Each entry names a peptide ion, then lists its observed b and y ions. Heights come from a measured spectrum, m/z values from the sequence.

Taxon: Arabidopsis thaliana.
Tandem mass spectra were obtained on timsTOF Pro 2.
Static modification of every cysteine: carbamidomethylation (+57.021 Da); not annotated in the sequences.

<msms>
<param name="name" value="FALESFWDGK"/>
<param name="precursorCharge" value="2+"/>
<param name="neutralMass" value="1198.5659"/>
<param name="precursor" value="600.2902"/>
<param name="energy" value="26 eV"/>
<MZ>739.3409 868.3835 981.4677 505.2405 319.1612 1052.5048 219.1128 461.2395 548.2715 652.3090</MZ>
<RelativeIntensity>100 53 47 47 46 43 41 32 29 28</RelativeIntensity>
<assignment>"y(6)" "y(7)" "y(8)" "y(4)" "y(3)" "y(9)" "b(2)" "b(4)" "b(5)" "y(5)"</assignment>
</msms>

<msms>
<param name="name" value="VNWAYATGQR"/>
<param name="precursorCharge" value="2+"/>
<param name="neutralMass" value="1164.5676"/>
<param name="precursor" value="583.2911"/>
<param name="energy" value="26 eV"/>
<MZ>695.3471 766.3842 532.2838 705.3355 952.4636 471.2350 400.1979 303.1775 1066.5065</MZ>
<RelativeIntensity>100 55 50 45 42 41 38 31 28</RelativeIntensity>
<assignment>"y(6)" "y(7)" "y(5)" "b(6)" "y(8)" "b(4)" "b(3)" "y(2)" "y(9)"</assignment>
</msms>

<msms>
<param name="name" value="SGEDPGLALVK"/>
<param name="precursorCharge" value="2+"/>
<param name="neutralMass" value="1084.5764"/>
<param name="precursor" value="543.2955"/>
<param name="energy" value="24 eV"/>
<MZ>389.1303 697.4607 727.3257 430.3024 840.4098 812.4876 939.4782 941.5302</MZ>
<RelativeIntensity>100 99 81 69 67 49 43 9</RelativeIntensity>
<assignment>"b(4)" "y(7)" "b(8)" "y(4)" "b(9)" "y(8)" "b(10)" "y(9)"</assignment>
</msms>

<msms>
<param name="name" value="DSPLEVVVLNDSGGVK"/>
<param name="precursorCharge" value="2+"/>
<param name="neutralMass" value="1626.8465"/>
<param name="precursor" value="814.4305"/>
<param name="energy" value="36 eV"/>
<MZ>447.2562 676.3260 740.3825 542.2457 1215.6580 987.5469 888.4785 641.3141 1086.6154 789.4101 413.2031 839.4509</MZ>
<RelativeIntensity>100 91 76 68 57 50 47 42 37 36 33 6</RelativeIntensity>
<assignment>"y(5)" "y(7)" "b(7)" "b(5)" "y(12)" "y(10)" "y(9)" "b(6)" "y(11)" "y(8)" "b(4)" "b(8)"</assignment>
</msms>

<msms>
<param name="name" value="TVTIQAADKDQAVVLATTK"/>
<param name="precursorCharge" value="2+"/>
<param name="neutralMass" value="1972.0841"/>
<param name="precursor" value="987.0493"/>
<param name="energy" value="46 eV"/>
<MZ>731.4662 1043.5367 1359.7478 802.5033 930.5619 1173.6837 1440.7693</MZ>
<RelativeIntensity>100 96 78 61 58 51 48</RelativeIntensity>
<assignment>"y(7)" "b(10)" "y(13)" "y(8)" "y(9)" "y(11)" "b(14)"</assignment>
</msms>

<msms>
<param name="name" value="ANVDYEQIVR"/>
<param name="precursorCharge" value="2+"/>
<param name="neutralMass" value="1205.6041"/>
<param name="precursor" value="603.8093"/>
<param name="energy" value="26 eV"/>
<MZ>922.4629 400.1827 1021.5313 644.3726 515.3300 387.2714 807.4359 274.1874 563.2460 933.4312</MZ>
<RelativeIntensity>100 82 80 68 67 61 61 53 38 23</RelativeIntensity>
<assignment>"y(7)" "b(4)" "y(8)" "y(5)" "y(4)" "y(3)" "y(6)" "y(2)" "b(5)" "b(8)"</assignment>
</msms>

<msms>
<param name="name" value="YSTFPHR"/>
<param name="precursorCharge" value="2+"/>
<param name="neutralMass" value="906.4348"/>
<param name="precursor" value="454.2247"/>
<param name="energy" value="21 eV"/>
<MZ>744.3787 556.2991 409.2306 657.3467 733.3304</MZ>
<RelativeIntensity>100 72 56 54 9</RelativeIntensity>
<assignment>"y(6)" "y(4)" "y(3)" "y(5)" "b(6)"</assignment>
</msms>

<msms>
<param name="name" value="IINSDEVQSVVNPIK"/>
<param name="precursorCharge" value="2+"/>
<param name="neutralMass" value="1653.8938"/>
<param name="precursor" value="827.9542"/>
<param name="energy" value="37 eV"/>
<MZ>884.5200 341.2183 428.2504 1227.6580 543.2773 570.3610 1298.6587 669.4294 672.3199 1112.6310 1184.6157 756.4614 899.4469 1428.7329 471.2926 771.3883 986.4789 1314.6899 983.5884</MZ>
<RelativeIntensity>100 89 64 59 56 53 52 49 49 49 48 47 43 40 38 34 31 27 25</RelativeIntensity>
<assignment>"y(8)" "b(3)" "b(4)" "y(11)" "b(5)" "y(5)" "b(12)" "y(6)" "b(6)" "y(10)" "b(11)" "y(7)" "b(8)" "y(13)" "y(4)" "b(7)" "b(9)" "y(12)" "y(9)"</assignment>
</msms>

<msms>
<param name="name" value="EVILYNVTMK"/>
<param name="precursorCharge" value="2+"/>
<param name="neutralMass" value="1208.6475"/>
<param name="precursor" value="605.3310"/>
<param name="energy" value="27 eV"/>
<MZ>278.1533 229.1183 755.3756 868.4597 379.2010 592.3123 981.5438 455.2864</MZ>
<RelativeIntensity>100 97 95 91 61 55 41 27</RelativeIntensity>
<assignment>"y(2)" "b(2)" "y(6)" "y(7)" "y(3)" "y(5)" "y(8)" "b(4)"</assignment>
</msms>

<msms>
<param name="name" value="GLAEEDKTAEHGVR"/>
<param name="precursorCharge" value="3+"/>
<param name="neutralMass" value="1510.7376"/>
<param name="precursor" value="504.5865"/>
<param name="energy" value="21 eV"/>
<MZ>671.3233 458.2245 635.8047 591.2753 331.2088 571.2834 597.3104 468.2677 242.1499 668.3475 769.3951 1044.4844 619.7860 915.4418 1012.5170</MZ>
<RelativeIntensity>100 90 68 59 55 46 46 44 38 38 37 30 23 21 8</RelativeIntensity>
<assignment>"y(12)++" "b(9)++" "y(11)++" "b(11)++" "y(3)" "y(10)++" "y(5)" "y(4)" "b(3)" "y(6)" "y(7)" "b(10)" "b(12)++" "b(9)" "y(9)"</assignment>
</msms>